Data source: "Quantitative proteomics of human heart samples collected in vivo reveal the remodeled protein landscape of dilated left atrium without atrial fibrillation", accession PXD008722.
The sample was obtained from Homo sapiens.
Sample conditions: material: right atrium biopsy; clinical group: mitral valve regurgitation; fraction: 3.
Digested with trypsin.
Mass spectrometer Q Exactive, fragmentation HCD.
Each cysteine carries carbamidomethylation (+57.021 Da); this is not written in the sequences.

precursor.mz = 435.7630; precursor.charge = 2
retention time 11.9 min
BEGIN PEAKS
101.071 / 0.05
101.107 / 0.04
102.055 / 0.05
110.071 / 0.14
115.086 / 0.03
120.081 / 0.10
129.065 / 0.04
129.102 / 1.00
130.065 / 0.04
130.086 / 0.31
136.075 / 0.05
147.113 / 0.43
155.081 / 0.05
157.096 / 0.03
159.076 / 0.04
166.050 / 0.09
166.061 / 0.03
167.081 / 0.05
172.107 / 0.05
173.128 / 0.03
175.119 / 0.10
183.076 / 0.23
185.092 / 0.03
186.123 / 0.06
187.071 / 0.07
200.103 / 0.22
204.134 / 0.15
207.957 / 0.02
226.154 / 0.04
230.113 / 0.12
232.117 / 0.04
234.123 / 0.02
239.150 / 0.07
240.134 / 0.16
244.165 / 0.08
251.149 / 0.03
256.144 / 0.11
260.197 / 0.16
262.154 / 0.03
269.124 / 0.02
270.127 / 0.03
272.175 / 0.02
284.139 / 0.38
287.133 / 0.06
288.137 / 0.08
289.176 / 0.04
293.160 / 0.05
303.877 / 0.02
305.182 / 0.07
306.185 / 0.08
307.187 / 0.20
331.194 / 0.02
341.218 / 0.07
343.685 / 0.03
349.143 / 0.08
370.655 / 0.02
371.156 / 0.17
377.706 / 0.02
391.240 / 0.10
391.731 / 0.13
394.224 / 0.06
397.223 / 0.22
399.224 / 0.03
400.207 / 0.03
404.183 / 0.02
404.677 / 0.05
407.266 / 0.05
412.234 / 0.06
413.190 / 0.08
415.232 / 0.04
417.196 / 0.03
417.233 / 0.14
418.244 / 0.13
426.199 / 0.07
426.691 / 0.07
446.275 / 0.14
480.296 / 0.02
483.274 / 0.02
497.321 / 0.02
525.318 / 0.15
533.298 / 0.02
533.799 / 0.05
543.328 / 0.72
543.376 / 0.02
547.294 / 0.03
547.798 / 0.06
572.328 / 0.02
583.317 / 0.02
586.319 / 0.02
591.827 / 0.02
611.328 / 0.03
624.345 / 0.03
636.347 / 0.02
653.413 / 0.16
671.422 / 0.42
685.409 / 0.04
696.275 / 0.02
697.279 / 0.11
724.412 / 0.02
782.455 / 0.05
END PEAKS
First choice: AQKPWLK, 99%
Mass error: -1.0 ppm
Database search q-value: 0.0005
Protein's organism: Homo sapiens
Annotation:
101.071	imm Q
101.107	imm K
129.102	y1-H2O
130.086	y1-NH3
147.113	y1
172.107	a2
183.076	b2-NH3
200.103	b2
260.197	y2
391.731	y6-NH3++
397.223	PWL internal
412.234	KPW internal
446.275	y3
525.318	y4-H2O
543.328	y4
611.328	b5
671.422	y5
724.412	b6
782.455	y6-NH3